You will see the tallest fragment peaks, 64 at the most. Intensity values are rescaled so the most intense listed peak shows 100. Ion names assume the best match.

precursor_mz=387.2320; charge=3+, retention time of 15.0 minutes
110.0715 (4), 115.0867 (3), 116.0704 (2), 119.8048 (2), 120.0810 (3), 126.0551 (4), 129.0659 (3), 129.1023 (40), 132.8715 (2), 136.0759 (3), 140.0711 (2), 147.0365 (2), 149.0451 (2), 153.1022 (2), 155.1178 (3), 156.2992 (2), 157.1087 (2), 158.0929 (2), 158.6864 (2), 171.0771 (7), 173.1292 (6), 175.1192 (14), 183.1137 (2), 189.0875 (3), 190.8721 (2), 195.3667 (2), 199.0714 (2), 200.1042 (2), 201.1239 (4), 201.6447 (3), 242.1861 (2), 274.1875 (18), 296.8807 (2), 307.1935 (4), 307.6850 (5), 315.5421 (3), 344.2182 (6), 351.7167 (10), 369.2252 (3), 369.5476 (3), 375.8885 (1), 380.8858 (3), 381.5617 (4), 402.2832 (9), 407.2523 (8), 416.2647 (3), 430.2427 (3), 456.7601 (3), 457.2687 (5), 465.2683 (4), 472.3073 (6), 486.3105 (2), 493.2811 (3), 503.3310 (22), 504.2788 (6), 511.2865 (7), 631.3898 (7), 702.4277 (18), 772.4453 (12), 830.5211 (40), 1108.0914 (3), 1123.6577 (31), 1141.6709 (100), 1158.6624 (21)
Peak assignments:
- 175.1192: y1
- 274.1875: y2
- 402.2832: y3
- 201.6447: y3++
- 503.3310: y4
- 631.3898: y5
- 702.4277: y6
- 351.7167: y6++
- 830.5211: y7
- 472.3073: y8++
- 344.2182: y9+++
- 157.1087: y1-H2O
- 158.0929: y1-NH3
- 307.1935: y5-H2O++
- 307.6850: y5-NH3++
- 407.2523: y7-NH3++
- 199.0714: b2-H2O
- 511.2865: b5-H2O
- 189.0875: a2
Sequence: ESIKAQTKVR (0.99)
Formula: C49H90N16O16
Mass error: +1.8 ppm
Share of listed intensity explained: 37%
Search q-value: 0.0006
Protein match: Unconventional myosin-Ib (MYO1B, O43795)

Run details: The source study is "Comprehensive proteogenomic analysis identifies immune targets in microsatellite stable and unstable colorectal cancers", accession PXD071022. The sample comes from Homo sapiens. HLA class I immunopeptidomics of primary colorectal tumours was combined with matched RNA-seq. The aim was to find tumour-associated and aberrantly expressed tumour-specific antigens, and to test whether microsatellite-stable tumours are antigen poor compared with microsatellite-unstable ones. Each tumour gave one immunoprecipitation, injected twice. Experimental condition: material: primary tumor tissue (colon); clinical group: colorectal adenocarcinoma; extract: HLA class I peptides (W6/32 immunoprecipitation). Enzyme: none (no digestion step). Acquired on Orbitrap Ascend.